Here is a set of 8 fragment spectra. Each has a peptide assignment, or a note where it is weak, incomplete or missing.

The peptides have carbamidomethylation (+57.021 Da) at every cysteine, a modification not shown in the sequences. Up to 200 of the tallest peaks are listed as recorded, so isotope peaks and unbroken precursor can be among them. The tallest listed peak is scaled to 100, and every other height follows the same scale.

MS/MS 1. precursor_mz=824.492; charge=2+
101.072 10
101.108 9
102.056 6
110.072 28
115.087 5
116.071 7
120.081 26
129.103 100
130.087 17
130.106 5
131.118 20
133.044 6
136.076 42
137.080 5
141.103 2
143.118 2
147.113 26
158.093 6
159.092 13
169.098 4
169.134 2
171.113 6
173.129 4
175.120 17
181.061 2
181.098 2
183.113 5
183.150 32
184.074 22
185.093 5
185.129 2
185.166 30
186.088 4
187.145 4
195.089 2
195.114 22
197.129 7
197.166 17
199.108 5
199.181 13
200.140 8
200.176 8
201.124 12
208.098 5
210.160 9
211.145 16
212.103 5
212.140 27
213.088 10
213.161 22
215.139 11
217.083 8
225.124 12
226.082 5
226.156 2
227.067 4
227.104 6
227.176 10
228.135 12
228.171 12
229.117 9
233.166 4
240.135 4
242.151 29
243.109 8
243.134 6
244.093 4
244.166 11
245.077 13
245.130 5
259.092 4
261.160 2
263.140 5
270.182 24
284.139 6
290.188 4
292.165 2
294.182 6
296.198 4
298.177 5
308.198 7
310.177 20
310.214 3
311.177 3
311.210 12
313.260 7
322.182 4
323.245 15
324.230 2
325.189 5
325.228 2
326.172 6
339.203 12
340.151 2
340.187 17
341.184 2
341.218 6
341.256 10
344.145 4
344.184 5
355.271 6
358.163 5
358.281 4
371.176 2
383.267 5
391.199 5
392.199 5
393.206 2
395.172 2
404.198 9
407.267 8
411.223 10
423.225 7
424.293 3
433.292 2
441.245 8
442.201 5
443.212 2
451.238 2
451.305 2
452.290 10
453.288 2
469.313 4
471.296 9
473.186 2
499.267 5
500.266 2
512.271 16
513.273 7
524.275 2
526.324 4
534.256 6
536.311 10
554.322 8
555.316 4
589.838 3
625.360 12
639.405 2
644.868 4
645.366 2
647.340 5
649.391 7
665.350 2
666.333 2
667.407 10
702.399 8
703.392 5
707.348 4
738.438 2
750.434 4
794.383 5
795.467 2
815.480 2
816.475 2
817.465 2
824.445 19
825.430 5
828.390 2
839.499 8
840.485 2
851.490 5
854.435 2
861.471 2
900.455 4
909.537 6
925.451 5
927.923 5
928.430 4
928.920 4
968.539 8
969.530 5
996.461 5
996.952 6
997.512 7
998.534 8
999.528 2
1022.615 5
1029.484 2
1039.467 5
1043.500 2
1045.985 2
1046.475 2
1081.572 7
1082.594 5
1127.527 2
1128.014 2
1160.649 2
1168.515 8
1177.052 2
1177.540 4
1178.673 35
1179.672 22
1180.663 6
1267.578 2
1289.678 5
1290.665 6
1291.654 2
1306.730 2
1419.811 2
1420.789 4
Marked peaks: y1+ +K at 147.113, y2+ +Y at 310.177, y3+ +T at 411.223, y4+ +T at 512.271, y5+ +L at 625.360, y6+ +L at 738.438, y7+ +T at 839.499, y8+ +E at 968.539, y10+ +PL at 1178.673, y10++ at 589.838, y11+ +Q at 1306.730, y12+ +I at 1419.811, b2+ +KV at 228.171, b3+ +I at 341.256, b4+ +Q at 469.313, b8+ at 909.537, b9+ +L at 1022.615, y1-H2O+ at 129.103, y1-NH3+ at 130.087, y2-H2O+ at 292.165, y10-H2O+ at 1160.649, y11-NH3+ at 1289.678, y11-H2O++ at 644.868, b2-H2O+ at 210.160, b2-NH3+ at 211.145, b3-H2O+ at 323.245, b3-NH3+ at 324.230, b4-H2O+ at 451.305, b4-NH3+ at 452.290, a1+ at 101.108, a2+ at 200.176, a3+ at 313.260, parent-NH3++ at 815.480, internal LET-H2O at 326.172, internal IQP at 339.203, internal PLE at 340.187, internal VIQ at 341.218, internal LET at 344.184, internal PLETL at 554.322, internal PLETLL at 667.407, immonium Q at 101.072, immonium E at 102.056, immonium Y at 136.076, y1-H2O+ isotope at 130.106, immonium Y isotope at 137.080, y2+ isotope at 311.177, y4+ isotope at 513.273, y11-H2O++ isotope at 645.366, y10+ isotope at 1179.672
Putative peptide: KVIQPLETLLTTYK isolated at M+1
Conf.: high

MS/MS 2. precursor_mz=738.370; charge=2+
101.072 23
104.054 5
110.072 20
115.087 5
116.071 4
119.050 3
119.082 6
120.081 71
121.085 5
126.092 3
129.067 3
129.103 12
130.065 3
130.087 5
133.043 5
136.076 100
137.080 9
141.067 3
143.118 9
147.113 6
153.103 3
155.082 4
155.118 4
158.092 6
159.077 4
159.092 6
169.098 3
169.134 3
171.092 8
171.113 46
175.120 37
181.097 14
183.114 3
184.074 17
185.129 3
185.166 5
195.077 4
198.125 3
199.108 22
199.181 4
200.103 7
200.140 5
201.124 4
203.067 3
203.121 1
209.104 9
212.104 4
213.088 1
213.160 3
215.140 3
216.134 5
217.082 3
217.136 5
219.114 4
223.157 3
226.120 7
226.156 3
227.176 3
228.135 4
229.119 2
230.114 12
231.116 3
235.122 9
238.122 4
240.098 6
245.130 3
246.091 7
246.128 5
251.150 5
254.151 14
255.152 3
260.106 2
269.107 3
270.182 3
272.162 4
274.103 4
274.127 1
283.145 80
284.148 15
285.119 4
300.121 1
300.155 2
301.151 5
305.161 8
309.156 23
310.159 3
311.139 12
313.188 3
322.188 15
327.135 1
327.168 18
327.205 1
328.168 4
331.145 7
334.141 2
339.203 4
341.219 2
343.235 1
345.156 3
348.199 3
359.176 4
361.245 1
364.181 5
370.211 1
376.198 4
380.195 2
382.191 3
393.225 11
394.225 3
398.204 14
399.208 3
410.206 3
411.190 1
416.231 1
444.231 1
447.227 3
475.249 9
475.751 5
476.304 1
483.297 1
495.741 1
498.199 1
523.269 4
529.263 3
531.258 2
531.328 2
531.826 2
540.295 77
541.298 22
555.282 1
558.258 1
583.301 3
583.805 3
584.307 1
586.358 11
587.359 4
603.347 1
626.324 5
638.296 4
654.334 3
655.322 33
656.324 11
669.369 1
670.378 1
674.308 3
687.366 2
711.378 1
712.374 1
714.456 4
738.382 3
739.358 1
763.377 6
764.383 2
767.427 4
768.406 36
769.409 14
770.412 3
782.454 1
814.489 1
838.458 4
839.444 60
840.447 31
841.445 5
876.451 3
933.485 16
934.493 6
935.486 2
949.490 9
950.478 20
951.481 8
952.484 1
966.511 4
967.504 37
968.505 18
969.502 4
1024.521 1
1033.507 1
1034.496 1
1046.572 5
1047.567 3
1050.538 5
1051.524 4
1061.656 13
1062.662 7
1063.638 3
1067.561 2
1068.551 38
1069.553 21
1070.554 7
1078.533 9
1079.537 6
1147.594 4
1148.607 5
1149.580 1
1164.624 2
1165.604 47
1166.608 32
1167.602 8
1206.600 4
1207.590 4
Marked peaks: y1+ +R at 175.120, y2+ +F at 322.188, y3+ +A at 393.225, y4+ +F at 540.295, y5+ +N(deam) at 655.322, y6+ +L at 768.406, y7+ +A at 839.444, y8+ +Q at 967.504, y9+ +T at 1068.551, y10+ +P at 1165.604, y10++ at 583.301, b2+ +YF at 311.139, y1-NH3+ at 158.092, y2-NH3+ at 305.161, y3-NH3+ at 376.198, y4-NH3+ at 523.269, y5-NH3+ at 638.296, y8-NH3+ at 950.478, y9-H2O+ at 1050.538, y9-NH3+ at 1051.524, y10-H2O+ at 1147.594, a2+ at 283.145, a3+ at 380.195, internal PT-CO at 171.113, internal PT-H2O at 181.097, internal AL at 185.129, internal PT at 199.108, internal QA at 200.103, internal LN(deam)-CO at 201.124, internal TQ-H2O at 212.104, internal FP-CO at 217.136, internal FA at 219.114, internal LN(deam) at 229.119, internal TQ at 230.114, internal FP at 245.130, internal ALN(deam) at 300.155, internal TQA at 301.151, internal PTQ-H2O at 309.156, internal QAL at 313.188, internal PTQ at 327.168, internal N(deam)FA at 334.141, internal PTQA at 398.204, internal ALN(deam)F at 447.227, immonium Q at 101.072, immonium F at 120.081, immonium Y at 136.076, immonium F isotope at 121.085, immonium Y isotope at 137.080, internal TQ isotope at 231.116, a2+ isotope at 284.148, internal PTQ-H2O isotope at 310.159, internal PTQ isotope at 328.168, y3+ isotope at 394.225, internal PTQA isotope at 399.208, y4+ isotope at 541.298, y10++ isotope at 583.805, y10++ 2nd isotope at 584.307, y5+ isotope at 656.324, y6+ isotope at 769.409, y6+ 2nd isotope at 770.412, y7+ isotope at 840.447, y7+ 2nd isotope at 841.445, y8-NH3+ isotope at 951.481, y8-NH3+ 2nd isotope at 952.484, y8+ isotope at 968.505, y8+ 2nd isotope at 969.502, y9+ isotope at 1069.553, y9+ 2nd isotope at 1070.554, y10-H2O+ isotope at 1148.607, y10+ isotope at 1166.608, y10+ 2nd isotope at 1167.602
Putative peptide: YFPTQALN(deam)FAFR
Conf.: high

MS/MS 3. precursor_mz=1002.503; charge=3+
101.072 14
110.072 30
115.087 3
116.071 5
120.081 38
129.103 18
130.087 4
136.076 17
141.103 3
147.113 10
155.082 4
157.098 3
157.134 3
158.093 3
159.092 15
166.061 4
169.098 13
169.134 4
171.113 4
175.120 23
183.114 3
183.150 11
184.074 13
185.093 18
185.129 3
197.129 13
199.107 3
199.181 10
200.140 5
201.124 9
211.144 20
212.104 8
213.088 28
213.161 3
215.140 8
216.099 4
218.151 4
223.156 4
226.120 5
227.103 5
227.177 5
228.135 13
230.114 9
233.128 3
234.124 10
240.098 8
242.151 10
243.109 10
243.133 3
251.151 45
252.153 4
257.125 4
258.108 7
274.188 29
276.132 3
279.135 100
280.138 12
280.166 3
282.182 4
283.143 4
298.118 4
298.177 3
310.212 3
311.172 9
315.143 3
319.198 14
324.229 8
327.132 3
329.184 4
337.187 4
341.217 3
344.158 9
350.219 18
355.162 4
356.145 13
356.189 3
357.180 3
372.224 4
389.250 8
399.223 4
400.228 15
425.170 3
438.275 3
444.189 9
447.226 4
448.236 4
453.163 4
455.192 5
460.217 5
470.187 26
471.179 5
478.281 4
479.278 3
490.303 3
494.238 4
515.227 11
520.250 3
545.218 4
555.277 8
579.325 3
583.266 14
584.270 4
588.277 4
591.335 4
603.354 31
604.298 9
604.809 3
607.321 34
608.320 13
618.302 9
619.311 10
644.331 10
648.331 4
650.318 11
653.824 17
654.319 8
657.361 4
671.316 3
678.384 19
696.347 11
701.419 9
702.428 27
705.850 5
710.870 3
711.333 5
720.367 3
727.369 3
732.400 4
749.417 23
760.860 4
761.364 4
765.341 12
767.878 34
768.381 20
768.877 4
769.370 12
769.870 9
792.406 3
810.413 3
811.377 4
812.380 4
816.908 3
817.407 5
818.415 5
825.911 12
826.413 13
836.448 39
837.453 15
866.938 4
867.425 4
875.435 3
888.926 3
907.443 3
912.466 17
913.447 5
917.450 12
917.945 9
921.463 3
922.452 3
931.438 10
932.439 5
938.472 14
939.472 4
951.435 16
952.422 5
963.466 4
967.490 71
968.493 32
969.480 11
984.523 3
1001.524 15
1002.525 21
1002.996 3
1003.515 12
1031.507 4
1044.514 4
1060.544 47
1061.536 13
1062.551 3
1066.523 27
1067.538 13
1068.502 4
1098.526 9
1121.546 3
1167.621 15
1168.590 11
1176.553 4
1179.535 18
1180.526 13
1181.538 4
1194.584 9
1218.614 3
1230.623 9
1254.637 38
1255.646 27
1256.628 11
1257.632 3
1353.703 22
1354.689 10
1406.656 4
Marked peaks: y1+ +R at 175.120, y3+ +TL at 389.250, y4+ +T at 490.303, y6+ +ST at 678.384, y7+ +A at 749.417, y8+ +S at 836.448, y9+ +M at 967.490, y11+ +TV at 1167.621, y12+ +S at 1254.637, y13+ +V at 1353.703, b2+ +LH at 251.151, b3+ +V at 350.219, b4+ +Q at 478.281, b5+ +E at 607.321, b8+ +PSF at 938.472, b9+ +Q at 1066.523, b10+ +Q at 1194.584, b11++ +T at 648.331, b13++ +NQ at 769.370, b14++ +L at 825.911, b15++ +V at 875.435, b17++ +ST at 969.480, y1-NH3+ at 158.093, y3-NH3+ at 372.224, y7-NH3+ at 732.400, y12-NH3++ at 619.311, b8-NH3+ at 921.463, b12-H2O++ at 696.347, b13-NH3++ at 760.860, b14-H2O++ at 816.908, b14-NH3++ at 817.407, b15-NH3++ at 866.938, a2+ at 223.156, a5+ at 579.325, internal QLV at 341.217, internal QTN at 344.158, internal QEP at 355.162, internal VQE at 357.180, internal PSFQ at 460.217, internal HVQE at 494.238, internal PSFQQ at 588.277, immonium Q at 101.072, immonium H at 110.072, immonium F at 120.081, b2+ isotope at 252.153, b5+ isotope at 608.320, b13-NH3++ isotope at 761.364, b13++ isotope at 769.870, b14++ isotope at 826.413, y8+ isotope at 837.453, b8+ isotope at 939.472, y9+ isotope at 968.493, y12+ isotope at 1255.646
Putative peptide: LHVQEPSFQQTNQLVSTVMSASTTTLR isolated at M+2
Conf.: fairly high

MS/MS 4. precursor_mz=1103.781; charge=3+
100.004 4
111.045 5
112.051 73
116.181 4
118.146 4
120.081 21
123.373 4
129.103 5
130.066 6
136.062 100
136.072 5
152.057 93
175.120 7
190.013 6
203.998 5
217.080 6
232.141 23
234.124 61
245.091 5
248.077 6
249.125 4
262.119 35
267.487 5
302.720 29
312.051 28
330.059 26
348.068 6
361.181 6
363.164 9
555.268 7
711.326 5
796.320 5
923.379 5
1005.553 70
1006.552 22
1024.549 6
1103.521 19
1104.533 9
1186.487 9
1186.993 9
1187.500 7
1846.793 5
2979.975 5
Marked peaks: y1+ +R at 175.120, y2+ +G at 232.141, y3+ +E at 361.181, y5+ +GH at 555.268, y22++ at 923.379, b2+ +NF at 262.119, b3+ +T at 363.164, y28-H3PO4++ at 1186.487, b2-NH3+ at 245.091, a2+ at 234.124, immonium F at 120.081, y28-H3PO4++ isotope at 1186.993, y28-H3PO4++ 2nd isotope at 1187.500
Putative peptide: NFTDTSTAPTTTGS(ph)PSASSSGGGGGGGGSCAGHEGR isolated at M+2
Conf.: very low

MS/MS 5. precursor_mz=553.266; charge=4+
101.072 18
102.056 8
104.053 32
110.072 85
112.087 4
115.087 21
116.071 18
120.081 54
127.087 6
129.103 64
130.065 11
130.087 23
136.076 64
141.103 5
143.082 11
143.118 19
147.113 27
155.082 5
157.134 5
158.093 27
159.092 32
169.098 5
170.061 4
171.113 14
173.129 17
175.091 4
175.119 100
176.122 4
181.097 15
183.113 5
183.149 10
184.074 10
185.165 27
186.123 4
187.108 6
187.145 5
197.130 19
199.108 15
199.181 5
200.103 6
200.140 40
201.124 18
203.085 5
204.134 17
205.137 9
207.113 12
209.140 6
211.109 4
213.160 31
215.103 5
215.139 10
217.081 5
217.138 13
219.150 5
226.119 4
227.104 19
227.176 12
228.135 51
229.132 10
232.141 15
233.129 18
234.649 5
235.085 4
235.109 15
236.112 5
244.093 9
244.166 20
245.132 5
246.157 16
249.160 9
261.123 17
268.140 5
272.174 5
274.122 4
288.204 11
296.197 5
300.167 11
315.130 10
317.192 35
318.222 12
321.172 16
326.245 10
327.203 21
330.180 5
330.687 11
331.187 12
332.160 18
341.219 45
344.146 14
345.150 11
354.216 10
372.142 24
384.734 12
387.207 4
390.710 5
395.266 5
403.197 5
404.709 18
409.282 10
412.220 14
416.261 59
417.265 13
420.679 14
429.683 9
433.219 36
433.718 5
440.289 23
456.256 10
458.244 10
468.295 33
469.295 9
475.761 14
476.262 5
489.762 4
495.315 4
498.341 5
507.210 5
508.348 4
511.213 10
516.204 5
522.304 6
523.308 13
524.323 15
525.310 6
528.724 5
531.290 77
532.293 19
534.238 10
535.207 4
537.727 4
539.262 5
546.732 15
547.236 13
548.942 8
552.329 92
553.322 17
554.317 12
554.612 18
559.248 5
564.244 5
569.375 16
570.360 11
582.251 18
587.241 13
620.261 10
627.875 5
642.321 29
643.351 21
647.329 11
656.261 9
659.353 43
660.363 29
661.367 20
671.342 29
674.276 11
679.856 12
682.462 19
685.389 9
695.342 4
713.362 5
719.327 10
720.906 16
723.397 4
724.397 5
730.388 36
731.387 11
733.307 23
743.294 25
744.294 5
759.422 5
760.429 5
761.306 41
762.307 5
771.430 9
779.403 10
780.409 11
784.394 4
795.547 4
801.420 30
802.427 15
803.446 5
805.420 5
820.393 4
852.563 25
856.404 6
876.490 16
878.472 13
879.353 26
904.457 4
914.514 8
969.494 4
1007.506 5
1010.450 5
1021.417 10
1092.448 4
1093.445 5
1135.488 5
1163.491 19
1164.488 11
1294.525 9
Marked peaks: y1+ +R at 175.119, y2+ +A at 246.157, y3+ +A at 317.192, y4+ +V at 416.261, y5+ +D at 531.290, y6+ +Q at 659.353, y6++ at 330.180, y7+ +A at 730.388, y8+ +A at 801.420, y9+ +L at 914.514, b5+ at 587.241, b6+ +S at 674.276, b7+ +S at 761.306, b8++ +P at 429.683, b9+ +Y at 1021.417, b9++ at 511.213, b10+ +A at 1092.448, b10++ at 546.732, b11+ +A at 1163.491, b11++ at 582.251, b12+ +M at 1294.525, y1-NH3+ at 158.093, y2-NH3+ at 229.132, y3-NH3+ at 300.167, y6-NH3+ at 642.321, y6-H2O++ at 321.172, y7-NH3+ at 713.362, y8-NH3+ at 784.394, b6-H2O+ at 656.261, b7-H2O+ at 743.294, b8-H2O++ at 420.679, b10-H2O++ at 537.727, a5+ at 559.248, a7+ at 733.307, internal AAM at 274.122, internal AQD at 315.130, internal PYA at 332.160, internal AAML at 387.207, internal PYAA at 403.197, internal DRDE at 516.204, internal PYAAM at 534.238, immonium Q at 101.072, immonium E at 102.056, immonium M at 104.053, immonium R-NH3 at 112.087, immonium Y at 136.076, y1+ isotope at 176.122, y4+ isotope at 417.265, y5+ isotope at 532.293, b10++ isotope at 547.236, y7+ isotope at 731.387, b7-H2O+ isotope at 744.294, b7+ isotope at 762.307, y8+ isotope at 802.427, b10+ isotope at 1093.445, b11+ isotope at 1164.488
Putative peptide: ADRDESSPYAAMLAAQDVAAR isolated at M+2
Conf.: high

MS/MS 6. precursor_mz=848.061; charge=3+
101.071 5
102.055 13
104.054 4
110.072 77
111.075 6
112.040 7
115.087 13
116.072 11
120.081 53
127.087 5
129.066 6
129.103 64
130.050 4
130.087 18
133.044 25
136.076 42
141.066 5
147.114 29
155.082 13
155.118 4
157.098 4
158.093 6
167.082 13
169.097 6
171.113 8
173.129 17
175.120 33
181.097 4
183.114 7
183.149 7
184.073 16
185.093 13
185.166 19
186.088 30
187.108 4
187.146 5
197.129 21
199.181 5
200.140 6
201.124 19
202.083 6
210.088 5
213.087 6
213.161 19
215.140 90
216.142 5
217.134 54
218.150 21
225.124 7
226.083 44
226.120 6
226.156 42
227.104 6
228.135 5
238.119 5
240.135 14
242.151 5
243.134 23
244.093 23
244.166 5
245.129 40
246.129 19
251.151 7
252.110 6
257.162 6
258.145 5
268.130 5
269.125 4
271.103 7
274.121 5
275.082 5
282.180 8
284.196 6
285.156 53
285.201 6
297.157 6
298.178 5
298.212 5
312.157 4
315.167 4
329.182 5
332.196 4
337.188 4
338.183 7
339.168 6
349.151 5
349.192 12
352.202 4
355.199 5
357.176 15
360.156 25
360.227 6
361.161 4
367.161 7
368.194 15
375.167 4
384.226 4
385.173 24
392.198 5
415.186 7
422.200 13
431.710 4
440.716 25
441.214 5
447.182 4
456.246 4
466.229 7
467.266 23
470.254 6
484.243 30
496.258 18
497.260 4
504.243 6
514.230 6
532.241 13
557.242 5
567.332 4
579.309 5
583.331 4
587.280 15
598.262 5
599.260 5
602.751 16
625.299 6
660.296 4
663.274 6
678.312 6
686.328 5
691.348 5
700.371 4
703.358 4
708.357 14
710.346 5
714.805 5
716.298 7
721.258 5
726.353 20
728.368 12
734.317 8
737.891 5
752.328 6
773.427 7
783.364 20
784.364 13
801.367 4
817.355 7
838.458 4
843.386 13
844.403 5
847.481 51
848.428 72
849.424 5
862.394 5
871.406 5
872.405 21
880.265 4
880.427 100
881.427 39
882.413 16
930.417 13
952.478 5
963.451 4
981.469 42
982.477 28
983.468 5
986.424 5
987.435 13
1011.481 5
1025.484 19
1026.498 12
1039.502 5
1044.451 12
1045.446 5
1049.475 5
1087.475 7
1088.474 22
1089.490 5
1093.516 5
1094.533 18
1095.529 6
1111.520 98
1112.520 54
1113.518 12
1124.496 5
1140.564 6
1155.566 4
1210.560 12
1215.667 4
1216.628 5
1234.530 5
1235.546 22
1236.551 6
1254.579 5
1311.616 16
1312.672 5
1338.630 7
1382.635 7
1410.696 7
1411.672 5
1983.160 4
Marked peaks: y1+ +K at 147.114, y2+ +A at 218.150, y3+ +M at 349.192, y4+ +F at 496.258, y5+ +E at 625.299, y7+ +GT at 783.364, y8+ +P at 880.427, y8++ at 440.716, y9+ +T at 981.469, y11+ +CI at 1254.579, b2+ +EL at 243.134, b6+ at 726.353, y1-H2O+ at 129.103, y1-NH3+ at 130.087, y2-H2O+ at 200.140, y2-NH3+ at 201.124, y8-H2O++ at 431.710, y9-H2O+ at 963.451, b2-H2O+ at 225.124, b5-H2O+ at 579.309, b6-H2O+ at 708.357, b8-H2O+ at 952.478, b12-H2O++ at 714.805, b19-H2O++ at 1087.475, a1+ at 102.055, a2+ at 215.140, internal PKE-H2O at 337.188, internal PKE at 355.199, internal TPGT at 357.176, internal PFD at 360.156, internal CIT at 375.167, internal PGTE at 385.173, internal PKEE at 484.243, internal PGTEF at 532.241, internal PFDSNC at 721.258, immonium M at 104.054, immonium F at 120.081, immonium C(cam) at 133.044, a2+ isotope at 216.142, internal PFD isotope at 361.161, y8++ isotope at 441.214, y4+ isotope at 497.260, y7+ isotope at 784.364, y8+ isotope at 881.427, y9+ isotope at 982.477
Putative peptide: ELPKEEPFDSNCITPGTEFMAK isolated at M+2
Conf.: medium
Alternatives: ELPKEEPFDSN(deam)CITPGTEFMAK isolated at M+1 (very low)

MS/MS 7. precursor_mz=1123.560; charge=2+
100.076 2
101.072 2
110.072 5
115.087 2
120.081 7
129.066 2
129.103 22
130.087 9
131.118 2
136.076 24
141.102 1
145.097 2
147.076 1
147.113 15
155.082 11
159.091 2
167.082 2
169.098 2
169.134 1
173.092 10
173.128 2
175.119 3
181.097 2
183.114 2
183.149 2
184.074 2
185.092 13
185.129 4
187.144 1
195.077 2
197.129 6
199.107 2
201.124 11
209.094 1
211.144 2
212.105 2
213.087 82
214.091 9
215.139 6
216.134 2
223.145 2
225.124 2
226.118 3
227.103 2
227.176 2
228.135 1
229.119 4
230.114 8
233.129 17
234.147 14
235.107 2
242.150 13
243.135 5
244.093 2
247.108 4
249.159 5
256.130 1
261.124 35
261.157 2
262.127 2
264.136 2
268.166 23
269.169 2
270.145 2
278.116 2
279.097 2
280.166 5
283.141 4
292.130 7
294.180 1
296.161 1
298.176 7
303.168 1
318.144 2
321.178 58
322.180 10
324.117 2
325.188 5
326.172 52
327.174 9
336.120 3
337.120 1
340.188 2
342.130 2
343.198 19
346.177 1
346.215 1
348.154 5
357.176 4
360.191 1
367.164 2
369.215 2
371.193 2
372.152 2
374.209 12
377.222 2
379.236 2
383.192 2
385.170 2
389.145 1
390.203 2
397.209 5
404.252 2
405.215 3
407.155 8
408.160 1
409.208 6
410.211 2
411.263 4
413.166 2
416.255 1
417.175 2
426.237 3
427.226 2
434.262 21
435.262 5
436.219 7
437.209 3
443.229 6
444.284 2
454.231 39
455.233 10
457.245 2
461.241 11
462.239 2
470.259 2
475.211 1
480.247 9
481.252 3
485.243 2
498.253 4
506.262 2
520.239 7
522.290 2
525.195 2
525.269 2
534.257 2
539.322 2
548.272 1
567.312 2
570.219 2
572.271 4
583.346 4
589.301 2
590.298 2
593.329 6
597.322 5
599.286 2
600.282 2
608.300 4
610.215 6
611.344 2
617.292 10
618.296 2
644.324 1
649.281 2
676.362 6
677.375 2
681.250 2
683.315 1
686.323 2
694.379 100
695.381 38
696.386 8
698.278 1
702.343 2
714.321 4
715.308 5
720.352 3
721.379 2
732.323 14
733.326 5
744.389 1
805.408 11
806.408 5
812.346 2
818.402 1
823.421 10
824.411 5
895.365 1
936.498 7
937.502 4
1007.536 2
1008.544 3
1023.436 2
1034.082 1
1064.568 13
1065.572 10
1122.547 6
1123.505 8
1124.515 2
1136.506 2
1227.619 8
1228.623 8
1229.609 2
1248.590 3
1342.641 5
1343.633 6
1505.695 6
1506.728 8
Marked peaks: y1+ +K at 147.113, y2+ +S at 234.147, y3+ +S at 321.178, y4+ +I at 434.262, y5+ +Y at 597.322, y6+ +P at 694.379, y7+ +E at 823.421, y8+ +L at 936.498, y9+ +A at 1007.536, y10+ +G at 1064.568, y11+ +Y at 1227.619, y12+ +D at 1342.641, y13+ +Y at 1505.695, b2+ +AT at 173.092, b5+ +LPD at 498.253, b6+ +L at 611.344, y1-H2O+ at 129.103, y1-NH3+ at 130.087, y2-H2O+ at 216.134, y3-H2O+ at 303.168, y4-H2O+ at 416.255, y6-H2O+ at 676.362, y7-H2O+ at 805.408, b2-H2O+ at 155.082, b3-H2O+ at 268.166, b5-H2O+ at 480.247, b6-H2O+ at 593.329, b7-H2O+ at 721.379, a2+ at 145.097, a5+ at 470.259, a6+ at 583.346, internal GAL at 242.150, internal YGA at 292.130, internal LPD at 326.172, internal DYG at 336.120, internal LEP at 340.188, internal DLQ at 357.176, internal GALE at 371.193, internal PYI at 374.209, internal LQY at 405.215, internal QYD at 407.155, internal PDLQ at 454.231, internal PYIS at 461.241, internal DLQY at 520.239, internal PYISS at 548.272, internal QYDY at 570.219, internal PDLQY at 617.292, internal PDLQYD at 732.323, immonium Q at 101.072, immonium Y at 136.076, b3-H2O+ isotope at 269.169, y3+ isotope at 322.180, internal LPD isotope at 327.174, internal QYD isotope at 408.160, y4+ isotope at 435.262, internal PDLQ isotope at 455.233, b5-H2O+ isotope at 481.252, internal PDLQY isotope at 618.296, y6+ isotope at 695.381, y6+ 2nd isotope at 696.386, internal PDLQYD isotope at 733.326, y7-H2O+ isotope at 806.408, y8+ isotope at 937.502, y9+ isotope at 1008.544, y10+ isotope at 1065.572, y11+ isotope at 1228.623, y12+ isotope at 1343.633
Putative peptide: ATLPDLQYDYGALEPYISSK isolated at M+2
Conf.: high

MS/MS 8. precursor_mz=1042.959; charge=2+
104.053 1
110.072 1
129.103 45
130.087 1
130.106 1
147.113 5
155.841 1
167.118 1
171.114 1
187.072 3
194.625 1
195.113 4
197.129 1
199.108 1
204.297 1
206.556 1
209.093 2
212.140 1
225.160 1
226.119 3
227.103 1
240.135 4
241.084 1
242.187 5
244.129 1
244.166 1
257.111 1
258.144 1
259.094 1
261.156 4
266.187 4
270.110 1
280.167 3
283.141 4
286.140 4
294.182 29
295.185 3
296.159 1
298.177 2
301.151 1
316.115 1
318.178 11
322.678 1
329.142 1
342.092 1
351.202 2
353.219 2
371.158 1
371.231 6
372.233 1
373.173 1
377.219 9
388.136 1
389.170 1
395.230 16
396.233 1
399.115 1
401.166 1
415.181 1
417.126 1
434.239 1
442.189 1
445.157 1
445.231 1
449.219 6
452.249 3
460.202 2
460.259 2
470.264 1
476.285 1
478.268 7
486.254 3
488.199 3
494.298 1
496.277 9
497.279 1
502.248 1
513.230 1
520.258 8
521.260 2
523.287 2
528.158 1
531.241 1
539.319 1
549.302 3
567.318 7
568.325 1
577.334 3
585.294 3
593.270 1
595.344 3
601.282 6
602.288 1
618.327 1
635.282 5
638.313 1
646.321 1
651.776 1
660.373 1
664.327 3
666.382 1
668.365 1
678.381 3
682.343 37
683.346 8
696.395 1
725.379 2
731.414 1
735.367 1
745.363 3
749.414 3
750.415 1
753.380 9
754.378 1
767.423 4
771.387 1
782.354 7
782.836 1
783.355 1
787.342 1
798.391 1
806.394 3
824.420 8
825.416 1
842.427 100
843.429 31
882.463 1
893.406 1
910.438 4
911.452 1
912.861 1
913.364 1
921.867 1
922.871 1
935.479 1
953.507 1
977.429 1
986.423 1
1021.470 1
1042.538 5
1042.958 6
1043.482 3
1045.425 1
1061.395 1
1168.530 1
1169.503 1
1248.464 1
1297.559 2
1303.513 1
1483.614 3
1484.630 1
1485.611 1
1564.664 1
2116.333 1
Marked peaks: y1+ +K at 147.113, y2+ +N at 261.156, y3+ +G at 318.178, y4+ +M at 449.219, y5+ +A at 520.258, y6+ +D at 635.282, y7+ +F at 782.354, y8+ +K at 910.438, y10+ +EE at 1168.530, y11+ +E at 1297.559, y13+ +GE at 1483.614, y16++ +EDD at 921.867, b2+ +LK at 242.187, b3+ +E at 371.231, b4+ +D at 486.254, b5+ +D at 601.282, b7+ +GE at 787.342, b9+ +EE at 1045.425, b11++ +EK at 651.776, b13+ +FD at 1564.664, b13++ at 782.836, y1-H2O+ at 129.103, y1-NH3+ at 130.087, y2-NH3+ at 244.129, y3-NH3+ at 301.151, y8-NH3+ at 893.406, y9-H2O+ at 1021.470, y16-H2O++ at 912.861, b2-NH3+ at 225.160, b3-H2O+ at 353.219, immonium M at 104.053, y1-H2O+ isotope at 130.106, b3+ isotope at 372.233, y5+ isotope at 521.260, b5+ isotope at 602.288, y7+ isotope at 783.355, y16-H2O++ isotope at 913.364, y13+ isotope at 1484.630
Putative peptide: LKEDDGEEEEKFDAMGNK isolated at M+1
Conf.: high

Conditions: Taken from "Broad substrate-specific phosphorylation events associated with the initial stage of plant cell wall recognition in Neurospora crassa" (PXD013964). The biological source of the sample is Neurospora crassa. The protein sample was treated with trypsin for digestion. Instrument = Q Exactive.